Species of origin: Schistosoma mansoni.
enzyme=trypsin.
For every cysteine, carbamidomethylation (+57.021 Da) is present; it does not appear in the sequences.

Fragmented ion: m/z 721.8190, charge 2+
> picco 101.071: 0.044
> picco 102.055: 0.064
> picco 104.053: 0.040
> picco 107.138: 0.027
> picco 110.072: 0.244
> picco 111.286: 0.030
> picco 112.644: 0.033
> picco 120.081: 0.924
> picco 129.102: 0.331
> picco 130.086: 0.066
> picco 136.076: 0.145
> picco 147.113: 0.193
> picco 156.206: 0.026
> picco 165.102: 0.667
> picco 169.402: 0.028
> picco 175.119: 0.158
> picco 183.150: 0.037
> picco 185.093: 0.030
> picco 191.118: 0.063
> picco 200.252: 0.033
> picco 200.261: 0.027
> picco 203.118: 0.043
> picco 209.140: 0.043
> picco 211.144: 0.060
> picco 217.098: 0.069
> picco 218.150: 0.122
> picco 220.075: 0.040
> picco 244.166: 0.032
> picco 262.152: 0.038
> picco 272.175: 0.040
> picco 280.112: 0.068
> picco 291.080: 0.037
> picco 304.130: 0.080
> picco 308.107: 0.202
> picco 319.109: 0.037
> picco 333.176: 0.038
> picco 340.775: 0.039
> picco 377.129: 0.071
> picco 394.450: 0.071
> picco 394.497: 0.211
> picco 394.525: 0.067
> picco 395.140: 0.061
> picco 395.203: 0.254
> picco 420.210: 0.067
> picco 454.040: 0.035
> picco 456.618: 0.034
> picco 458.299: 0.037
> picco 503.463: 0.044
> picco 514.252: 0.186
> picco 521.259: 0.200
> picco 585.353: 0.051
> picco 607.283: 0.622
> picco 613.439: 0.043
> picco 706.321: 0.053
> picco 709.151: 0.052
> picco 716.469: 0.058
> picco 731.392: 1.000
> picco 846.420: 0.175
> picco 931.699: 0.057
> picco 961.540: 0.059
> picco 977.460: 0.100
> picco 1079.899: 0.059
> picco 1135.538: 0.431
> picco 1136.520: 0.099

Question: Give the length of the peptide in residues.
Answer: The peptide has 13 residues.

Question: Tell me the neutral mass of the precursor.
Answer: Take the m/z, subtract 1.00728, multiply what remains by 2, and you get 1441.623 Da.

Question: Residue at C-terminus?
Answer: It is lysine (K).

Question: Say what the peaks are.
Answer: y1 +K = 147.113 | y2 +A = 218.150 | y3 +D = 333.176 | y4 +S = 420.210 | y5 +T = 521.259 | y7 +PL = 731.392 | y8 +D = 846.420 | y9 +M = 977.460 | y11 +SA = 1135.538 | b2 +FC = 308.107 | b3 +S = 395.140 | y1-18 = 129.102 | y1-17 = 130.086 | b3-18 = 377.129 | a2 = 280.112 | PL-28 internal = 183.150 | PL internal = 211.144 | CSA internal = 319.109 | PLTSD internal = 514.252 | imm(M) = 104.053 | imm(F) = 120.081

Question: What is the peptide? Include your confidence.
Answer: FCSAMDPLTSDAK (99%)

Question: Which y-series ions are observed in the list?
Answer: y1, y2, y3, y4, y5, y7, y8, y9 and y11.

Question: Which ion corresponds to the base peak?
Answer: mz=731.392; ion=y7; description=the last 7 residues (PLTSDAK), charge 1+